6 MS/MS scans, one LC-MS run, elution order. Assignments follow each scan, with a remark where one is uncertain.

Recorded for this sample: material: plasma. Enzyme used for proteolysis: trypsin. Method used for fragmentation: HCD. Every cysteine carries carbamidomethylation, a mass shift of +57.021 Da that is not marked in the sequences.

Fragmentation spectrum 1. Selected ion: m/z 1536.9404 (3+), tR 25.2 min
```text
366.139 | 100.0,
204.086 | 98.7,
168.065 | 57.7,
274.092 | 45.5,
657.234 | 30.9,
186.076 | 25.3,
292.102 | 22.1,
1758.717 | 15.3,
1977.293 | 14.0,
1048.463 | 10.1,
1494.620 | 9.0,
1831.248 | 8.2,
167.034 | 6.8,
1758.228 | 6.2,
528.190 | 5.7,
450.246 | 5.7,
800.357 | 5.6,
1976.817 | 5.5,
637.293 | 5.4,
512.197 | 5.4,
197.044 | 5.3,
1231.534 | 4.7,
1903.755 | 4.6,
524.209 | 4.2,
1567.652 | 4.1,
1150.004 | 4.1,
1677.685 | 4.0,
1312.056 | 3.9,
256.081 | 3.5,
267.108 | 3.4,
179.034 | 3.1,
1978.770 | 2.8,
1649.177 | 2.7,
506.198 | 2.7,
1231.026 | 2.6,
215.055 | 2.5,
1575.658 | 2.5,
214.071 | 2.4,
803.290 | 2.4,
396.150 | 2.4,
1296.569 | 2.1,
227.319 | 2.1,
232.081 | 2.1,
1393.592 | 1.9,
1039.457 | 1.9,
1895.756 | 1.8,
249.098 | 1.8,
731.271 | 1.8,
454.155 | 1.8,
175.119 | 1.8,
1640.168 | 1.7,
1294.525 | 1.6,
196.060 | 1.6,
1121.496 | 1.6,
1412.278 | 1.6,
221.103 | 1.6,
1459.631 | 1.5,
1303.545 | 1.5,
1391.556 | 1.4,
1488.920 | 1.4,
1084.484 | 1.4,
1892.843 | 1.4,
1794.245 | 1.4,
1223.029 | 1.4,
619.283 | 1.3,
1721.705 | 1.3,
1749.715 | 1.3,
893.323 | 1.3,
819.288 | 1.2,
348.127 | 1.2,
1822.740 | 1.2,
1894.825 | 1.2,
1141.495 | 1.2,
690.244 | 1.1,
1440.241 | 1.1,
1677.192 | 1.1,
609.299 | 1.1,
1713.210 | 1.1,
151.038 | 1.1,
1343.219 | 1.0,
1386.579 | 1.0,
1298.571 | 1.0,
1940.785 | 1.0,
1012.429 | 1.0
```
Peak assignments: {"y1+ +R": 175.119, "y3+ +FQ": 450.246, "b2+ +EH": 267.108, "b3+ +E": 396.150, "b5+ +GA": 524.209, "b6+ +I": 637.293, "b7+ +Y": 800.357, "b9+ +PD": 1012.429, "b2-H2O+": 249.098, "b5-H2O+": 506.198, "b6-H2O+": 619.283, "a6+": 609.299, "oxonium HexNAc-2H2O": 168.065, "oxonium HexNAc-H2O": 186.076, "oxonium HexNAc": 204.086, "oxonium NeuAc-H2O": 274.092, "oxonium NeuAc": 292.102, "oxonium HexHexNAc": 366.139, "oxonium HexHexNAcFuc": 512.197, "oxonium Hex2HexNAc": 528.190, "oxonium HexHexNAcNeuAc": 657.234, "Y1++": 1048.463, "Y1+Fuc++": 1121.496, "Y2++": 1150.004, "Y2+Fuc++": 1223.029, "Y3++": 1231.026, "Y4++": 1312.056, "Y0+": 1892.843, "Y3++ isotope": 1231.534}
Top hit: EHEGAIYPDN(+2715.96)TTDFQR (prob. 90%)
Molecular formula: C185H286N30O105 | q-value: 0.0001

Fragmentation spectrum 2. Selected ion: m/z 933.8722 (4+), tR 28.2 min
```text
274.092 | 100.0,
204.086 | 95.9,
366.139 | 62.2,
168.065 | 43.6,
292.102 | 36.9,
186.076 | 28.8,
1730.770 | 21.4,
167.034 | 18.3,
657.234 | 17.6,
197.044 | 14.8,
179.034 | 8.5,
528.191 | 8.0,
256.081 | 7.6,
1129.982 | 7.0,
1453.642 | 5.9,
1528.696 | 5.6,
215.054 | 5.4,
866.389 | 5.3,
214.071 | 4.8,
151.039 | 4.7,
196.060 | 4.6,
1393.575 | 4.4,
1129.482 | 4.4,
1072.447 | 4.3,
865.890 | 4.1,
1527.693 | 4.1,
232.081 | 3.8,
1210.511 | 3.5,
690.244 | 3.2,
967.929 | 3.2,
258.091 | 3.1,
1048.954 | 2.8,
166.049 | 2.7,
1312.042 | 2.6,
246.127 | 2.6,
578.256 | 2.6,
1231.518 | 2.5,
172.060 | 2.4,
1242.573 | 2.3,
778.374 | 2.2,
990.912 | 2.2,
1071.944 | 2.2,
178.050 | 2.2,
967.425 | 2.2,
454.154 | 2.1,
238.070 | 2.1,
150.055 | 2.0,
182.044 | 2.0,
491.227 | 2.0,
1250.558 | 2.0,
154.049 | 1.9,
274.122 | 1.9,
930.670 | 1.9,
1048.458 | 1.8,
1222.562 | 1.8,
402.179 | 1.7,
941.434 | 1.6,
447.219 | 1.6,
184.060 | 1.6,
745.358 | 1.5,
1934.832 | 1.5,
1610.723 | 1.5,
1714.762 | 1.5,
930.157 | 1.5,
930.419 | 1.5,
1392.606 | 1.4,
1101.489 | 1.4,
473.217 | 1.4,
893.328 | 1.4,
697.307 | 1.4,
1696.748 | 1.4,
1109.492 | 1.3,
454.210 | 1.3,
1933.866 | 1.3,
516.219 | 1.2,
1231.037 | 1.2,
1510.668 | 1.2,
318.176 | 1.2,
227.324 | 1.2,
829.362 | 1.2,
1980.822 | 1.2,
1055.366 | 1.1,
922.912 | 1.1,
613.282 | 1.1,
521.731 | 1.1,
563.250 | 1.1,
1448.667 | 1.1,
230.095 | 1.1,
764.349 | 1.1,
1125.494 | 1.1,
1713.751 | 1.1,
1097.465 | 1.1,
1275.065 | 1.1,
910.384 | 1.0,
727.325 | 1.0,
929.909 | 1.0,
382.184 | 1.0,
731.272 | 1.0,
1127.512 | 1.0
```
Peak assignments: {"y3+ +NGK": 318.176, "y4+ +E": 447.219, "y5+ +M": 578.256, "y7+ +SL": 778.374, "y8+ +Y": 941.434, "b2+ +CI": 274.122, "b3+ +Q": 402.179, "b4+ +A": 473.217, "b10+": 1210.511, "y10-NH3+": 1109.492, "a2+": 246.127, "oxonium HexNAc-2H2O": 168.065, "oxonium HexNAc-H2O": 186.076, "oxonium HexNAc": 204.086, "oxonium NeuAc-H2O": 274.092, "oxonium NeuAc": 292.102, "oxonium HexHexNAc": 366.139, "oxonium Hex2HexNAc": 528.191, "oxonium HexHexNAcNeuAc": 657.234, "Y0++": 764.349, "Y1++": 865.890, "Y2++": 967.425, "Y3++": 1048.458, "Y4++": 1129.482, "Y0+": 1527.693, "Y1+": 1730.770, "Y2+": 1933.866, "Y1++ isotope": 866.389, "Y2++ isotope": 967.929, "Y3++ isotope": 1048.954, "Y4++ isotope": 1129.982, "Y0+ isotope": 1528.696}
Top hit: CIQAN(+2204.77)YSLMENGK (prob. 90%)
Molecular formula: C147H238N24O83S2 | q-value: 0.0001

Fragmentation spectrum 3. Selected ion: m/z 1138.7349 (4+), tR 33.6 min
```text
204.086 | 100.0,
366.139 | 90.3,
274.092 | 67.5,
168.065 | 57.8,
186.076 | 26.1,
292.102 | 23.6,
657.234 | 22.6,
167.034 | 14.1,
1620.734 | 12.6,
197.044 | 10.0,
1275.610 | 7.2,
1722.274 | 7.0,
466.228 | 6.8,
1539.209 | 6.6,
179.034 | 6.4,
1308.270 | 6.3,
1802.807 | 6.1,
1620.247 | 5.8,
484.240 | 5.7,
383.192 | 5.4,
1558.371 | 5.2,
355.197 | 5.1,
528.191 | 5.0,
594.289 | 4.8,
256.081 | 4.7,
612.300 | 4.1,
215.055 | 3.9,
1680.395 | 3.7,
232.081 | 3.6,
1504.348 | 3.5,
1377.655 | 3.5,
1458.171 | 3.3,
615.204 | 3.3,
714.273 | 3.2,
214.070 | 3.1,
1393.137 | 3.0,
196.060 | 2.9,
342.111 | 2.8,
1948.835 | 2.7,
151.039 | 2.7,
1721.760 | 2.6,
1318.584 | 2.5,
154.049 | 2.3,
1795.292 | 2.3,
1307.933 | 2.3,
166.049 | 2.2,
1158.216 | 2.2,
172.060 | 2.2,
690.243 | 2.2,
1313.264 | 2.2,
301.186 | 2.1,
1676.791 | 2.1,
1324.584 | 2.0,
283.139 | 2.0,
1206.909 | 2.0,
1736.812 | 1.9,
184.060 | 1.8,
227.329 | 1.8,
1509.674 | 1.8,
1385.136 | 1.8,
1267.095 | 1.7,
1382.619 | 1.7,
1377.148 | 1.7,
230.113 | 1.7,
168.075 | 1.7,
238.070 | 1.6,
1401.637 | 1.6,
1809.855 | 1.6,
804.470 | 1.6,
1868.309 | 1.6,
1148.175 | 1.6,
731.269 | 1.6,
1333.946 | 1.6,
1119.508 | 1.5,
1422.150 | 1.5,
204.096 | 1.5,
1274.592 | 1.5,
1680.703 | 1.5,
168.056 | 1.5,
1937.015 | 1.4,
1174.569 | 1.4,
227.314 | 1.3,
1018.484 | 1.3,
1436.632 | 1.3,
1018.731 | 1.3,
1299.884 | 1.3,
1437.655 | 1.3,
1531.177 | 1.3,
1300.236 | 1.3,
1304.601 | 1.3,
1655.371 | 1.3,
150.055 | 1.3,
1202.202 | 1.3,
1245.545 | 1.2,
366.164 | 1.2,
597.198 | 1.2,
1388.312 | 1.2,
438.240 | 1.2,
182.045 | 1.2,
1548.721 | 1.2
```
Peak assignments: none
Top hit: no reliable match

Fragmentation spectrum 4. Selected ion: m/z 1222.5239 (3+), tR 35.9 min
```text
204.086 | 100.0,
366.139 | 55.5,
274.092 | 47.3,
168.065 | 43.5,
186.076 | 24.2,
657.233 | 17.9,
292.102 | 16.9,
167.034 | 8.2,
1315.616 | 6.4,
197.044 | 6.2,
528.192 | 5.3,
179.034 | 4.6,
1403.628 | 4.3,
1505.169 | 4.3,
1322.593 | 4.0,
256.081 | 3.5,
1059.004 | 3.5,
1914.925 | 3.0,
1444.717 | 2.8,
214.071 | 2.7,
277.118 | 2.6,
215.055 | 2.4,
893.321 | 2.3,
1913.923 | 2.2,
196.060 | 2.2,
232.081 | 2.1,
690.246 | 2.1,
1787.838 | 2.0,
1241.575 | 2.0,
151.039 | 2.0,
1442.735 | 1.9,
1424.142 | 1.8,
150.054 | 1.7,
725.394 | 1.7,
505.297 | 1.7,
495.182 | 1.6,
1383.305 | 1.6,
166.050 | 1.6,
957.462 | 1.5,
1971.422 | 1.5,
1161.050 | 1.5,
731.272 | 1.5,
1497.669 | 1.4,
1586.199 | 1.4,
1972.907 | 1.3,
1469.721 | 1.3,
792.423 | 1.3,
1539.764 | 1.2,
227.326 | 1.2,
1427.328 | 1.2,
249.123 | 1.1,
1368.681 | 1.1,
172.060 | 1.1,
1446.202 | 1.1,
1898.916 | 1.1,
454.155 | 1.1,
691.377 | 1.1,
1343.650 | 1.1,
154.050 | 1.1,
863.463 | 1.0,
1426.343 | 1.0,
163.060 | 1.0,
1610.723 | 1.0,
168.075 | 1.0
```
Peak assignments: {"y5+": 505.297, "y6+ +W": 691.377, "y7+ +T": 792.423, "y8+ +A": 863.463, "b2+ +FE": 277.118, "a2+": 249.123, "oxonium HexNAc-2H2O": 168.065, "oxonium HexNAc-H2O": 186.076, "oxonium HexNAc": 204.086, "oxonium NeuAc-H2O": 274.092, "oxonium NeuAc": 292.102, "oxonium HexHexNAc": 366.139, "oxonium Hex2HexNAc": 528.192, "oxonium HexHexNAcNeuAc": 657.233, "Y0++": 957.462, "Y1++": 1059.004, "Y3++": 1241.575, "Y4++": 1322.593, "Y5++": 1403.628, "Y0+": 1913.923, "Y0+ isotope": 1914.925}
Top hit: FEVDSPVYN(+1751.62)ATWSASLK (prob. 90%)
Molecular formula: C155H237N25O76 | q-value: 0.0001

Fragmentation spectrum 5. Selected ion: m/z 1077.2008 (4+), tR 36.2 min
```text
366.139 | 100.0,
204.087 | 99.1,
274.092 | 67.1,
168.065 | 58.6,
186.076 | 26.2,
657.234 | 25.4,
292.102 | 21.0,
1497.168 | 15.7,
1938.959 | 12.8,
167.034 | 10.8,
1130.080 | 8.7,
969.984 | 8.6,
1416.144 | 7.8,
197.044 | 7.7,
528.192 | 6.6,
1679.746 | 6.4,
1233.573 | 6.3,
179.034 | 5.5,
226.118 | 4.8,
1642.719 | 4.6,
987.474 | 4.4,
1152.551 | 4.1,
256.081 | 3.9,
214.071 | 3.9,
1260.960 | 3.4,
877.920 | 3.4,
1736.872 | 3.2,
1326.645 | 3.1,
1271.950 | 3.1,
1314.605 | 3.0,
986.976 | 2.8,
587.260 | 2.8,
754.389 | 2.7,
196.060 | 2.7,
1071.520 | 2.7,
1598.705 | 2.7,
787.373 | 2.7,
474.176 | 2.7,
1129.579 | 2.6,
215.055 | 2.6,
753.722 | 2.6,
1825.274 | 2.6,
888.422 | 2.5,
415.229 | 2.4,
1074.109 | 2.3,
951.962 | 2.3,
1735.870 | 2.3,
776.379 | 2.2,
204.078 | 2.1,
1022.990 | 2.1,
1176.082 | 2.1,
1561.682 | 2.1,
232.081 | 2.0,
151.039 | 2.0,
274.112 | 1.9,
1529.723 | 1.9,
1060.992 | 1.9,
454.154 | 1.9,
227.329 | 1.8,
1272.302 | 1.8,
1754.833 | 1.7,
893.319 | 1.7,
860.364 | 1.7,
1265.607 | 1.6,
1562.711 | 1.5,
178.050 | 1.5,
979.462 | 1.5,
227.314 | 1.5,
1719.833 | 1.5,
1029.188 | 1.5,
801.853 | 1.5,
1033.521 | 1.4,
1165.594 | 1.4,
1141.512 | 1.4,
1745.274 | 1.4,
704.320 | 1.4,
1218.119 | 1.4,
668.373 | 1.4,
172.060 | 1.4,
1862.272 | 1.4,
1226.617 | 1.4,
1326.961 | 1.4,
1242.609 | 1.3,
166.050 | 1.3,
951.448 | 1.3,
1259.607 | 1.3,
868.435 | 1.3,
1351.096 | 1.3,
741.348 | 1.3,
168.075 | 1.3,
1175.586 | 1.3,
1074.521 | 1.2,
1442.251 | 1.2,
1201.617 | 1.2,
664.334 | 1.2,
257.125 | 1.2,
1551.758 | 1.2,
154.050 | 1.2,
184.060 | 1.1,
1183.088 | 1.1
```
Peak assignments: {"y2+ +TH": 257.125, "y4+ +GC": 474.176, "y5+ +L": 587.260, "y7+ +SL": 787.373, "y8+ +T": 888.422, "y12+": 1326.645, "y14+ +PQ": 1551.758, "y14++": 776.379, "oxonium HexNAc-2H2O": 168.065, "oxonium HexNAc-H2O": 186.076, "oxonium HexNAc": 204.087, "oxonium NeuAc-H2O": 274.092, "oxonium NeuAc": 292.102, "oxonium HexHexNAc": 366.139, "oxonium Hex2HexNAc": 528.192, "oxonium HexHexNAcNeuAc": 657.234, "Y0++": 868.435, "Y1++": 969.984, "Y2++": 1071.520, "Y3++": 1152.551, "Y4++": 1233.573, "Y5++": 1314.605, "Y0+": 1735.870, "Y1+": 1938.959, "internal PQ": 226.118, "Y0+ isotope": 1736.872}
Top hit: ALPQPQN(+2569.90)VTSLLGCTH (prob. 90%)
Molecular formula: C172H281N29O95S | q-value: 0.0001

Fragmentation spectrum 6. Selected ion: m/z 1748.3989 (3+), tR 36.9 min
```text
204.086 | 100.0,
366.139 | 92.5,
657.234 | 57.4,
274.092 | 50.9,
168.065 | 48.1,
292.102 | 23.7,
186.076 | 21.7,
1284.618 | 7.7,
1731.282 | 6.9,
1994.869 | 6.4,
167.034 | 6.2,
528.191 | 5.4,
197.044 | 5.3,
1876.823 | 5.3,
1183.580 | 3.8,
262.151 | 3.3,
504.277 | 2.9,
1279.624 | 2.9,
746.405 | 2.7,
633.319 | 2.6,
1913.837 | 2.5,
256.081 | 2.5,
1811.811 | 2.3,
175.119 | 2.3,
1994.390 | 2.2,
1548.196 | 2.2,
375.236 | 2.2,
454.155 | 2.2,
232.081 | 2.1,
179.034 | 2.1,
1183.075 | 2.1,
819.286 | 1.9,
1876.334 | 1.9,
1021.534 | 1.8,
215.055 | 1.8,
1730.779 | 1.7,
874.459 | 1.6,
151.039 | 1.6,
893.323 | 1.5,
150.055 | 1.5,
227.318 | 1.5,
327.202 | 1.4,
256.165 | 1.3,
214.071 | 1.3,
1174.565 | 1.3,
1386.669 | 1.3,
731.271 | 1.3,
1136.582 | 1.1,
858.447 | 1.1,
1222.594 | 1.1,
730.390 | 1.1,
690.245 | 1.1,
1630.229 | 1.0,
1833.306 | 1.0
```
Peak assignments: {"y1+ +R": 175.119, "y2+ +S": 262.151, "y3+ +I": 375.236, "y4+ +E": 504.277, "y5+ +E": 633.319, "y6+ +L": 746.405, "y7+ +Q": 874.459, "y8+ +F": 1021.534, "y10+ +SN": 1222.594, "y11+ +G": 1279.624, "b3+ +AAL": 256.165, "b4+ +A": 327.202, "b8+": 730.390, "b9+ +Q": 858.447, "oxonium HexNAc-2H2O": 168.065, "oxonium HexNAc-H2O": 186.076, "oxonium HexNAc": 204.086, "oxonium NeuAc-H2O": 274.092, "oxonium NeuAc": 292.102, "oxonium HexHexNAc": 366.139, "oxonium Hex2HexNAc": 528.191, "oxonium HexHexNAcNeuAc": 657.234, "Y0++": 1183.075, "Y1++": 1284.618, "Y0++ isotope": 1183.580}
Top hit: AALAAFNAQNNGSNFQLEEISR with an N-glycan of about 2878 Da, composition not settled (prob. 90%)